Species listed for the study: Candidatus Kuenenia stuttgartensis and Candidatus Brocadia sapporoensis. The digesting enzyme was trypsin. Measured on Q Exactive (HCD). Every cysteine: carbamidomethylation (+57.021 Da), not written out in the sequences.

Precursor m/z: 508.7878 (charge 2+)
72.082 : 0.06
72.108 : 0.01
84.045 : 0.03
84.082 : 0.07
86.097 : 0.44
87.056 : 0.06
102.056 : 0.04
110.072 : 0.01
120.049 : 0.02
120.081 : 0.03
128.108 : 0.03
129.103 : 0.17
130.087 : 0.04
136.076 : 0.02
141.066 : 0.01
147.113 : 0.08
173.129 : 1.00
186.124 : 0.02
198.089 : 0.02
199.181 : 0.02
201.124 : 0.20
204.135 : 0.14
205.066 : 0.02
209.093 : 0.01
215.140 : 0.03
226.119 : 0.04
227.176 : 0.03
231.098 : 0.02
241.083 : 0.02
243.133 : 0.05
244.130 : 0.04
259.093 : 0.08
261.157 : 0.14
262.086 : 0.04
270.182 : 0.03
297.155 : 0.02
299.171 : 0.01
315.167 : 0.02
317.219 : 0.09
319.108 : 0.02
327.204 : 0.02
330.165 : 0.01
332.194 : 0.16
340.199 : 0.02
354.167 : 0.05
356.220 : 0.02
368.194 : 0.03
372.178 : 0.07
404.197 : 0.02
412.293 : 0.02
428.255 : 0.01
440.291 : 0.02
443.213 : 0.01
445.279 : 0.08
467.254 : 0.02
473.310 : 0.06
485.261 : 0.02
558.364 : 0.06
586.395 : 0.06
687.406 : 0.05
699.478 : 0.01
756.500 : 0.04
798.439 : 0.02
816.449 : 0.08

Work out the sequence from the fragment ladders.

The precursor has m/z 508.7878 and charge 2+, which gives a neutral mass of 1015.561 Da.

Start at 19.018 (water plus a proton) and follow the y series from the C-terminus:
y1 147.113: +128.095 = K
y2 261.157: +114.044 = N
y3 332.194: +71.037 = A
y4 445.279: +113.085 = L/I
y5 558.364: +113.085 = L/I
y6 687.406: +129.042 = E
y7 816.449: +129.043 = E
From the final y ion to the whole peptide (MH+): 200.12 = possibly L/I + S, or T + V

The b ions, taken from the N-terminus, build up from a proton (1.007):
b2 201.124: +200.117 = possibly L/I + S, or T + V
b3 330.165: +129.041 = E

These singly charged ions give only part of the sequence: (200.117 Da)EELLANK. L = Leu or Ile.

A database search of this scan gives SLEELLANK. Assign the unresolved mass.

- SL: calculated 200.116, observed 200.117
The whole peptide comes to 1015.555 Da, against 1015.561 measured.

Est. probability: 99%
Interpreted peaks: 147.113 is y(1), 261.157 is y(2), 332.194 is y(3), 445.279 is y(4), 558.364 is y(5), 687.406 is y(6), 816.449 is y(7), 201.124 is b(2), 330.165 is b(3), 129.103 is y(1)-H2O, 130.087 is y(1)-NH3, 244.130 is y(2)-NH3, 315.167 is y(3)-NH3, 428.255 is y(4)-NH3, 798.439 is y(7)-H2O, 173.129 is a(2), 199.181 is LL-CO internal, 215.140 is LE-CO internal, 227.176 is LL internal, 231.098 is EE-CO internal, 241.083 is EE-H2O internal, 243.133 is LE internal, 259.093 is EE internal, 299.171 is LAN internal, 354.167 is LEE-H2O internal, 356.220 is ELL internal, 372.178 is LEE internal, 485.261 is LEEL internal, 84.045 is E-H2O immonium, 84.082 is K-NH3 immonium, 86.097 is L/I immonium, 87.056 is N immonium, 102.056 is E immonium
Apparently also in the isolation window: GGM(ox)GLLGVIGK [z=2] - 204.135 is y(2), 262.086 is b(3), 317.219 is y(3), 319.108 is b(4), 473.310 is y(5), 586.395 is y(6), 699.478 is y(7), 756.500 is y(8)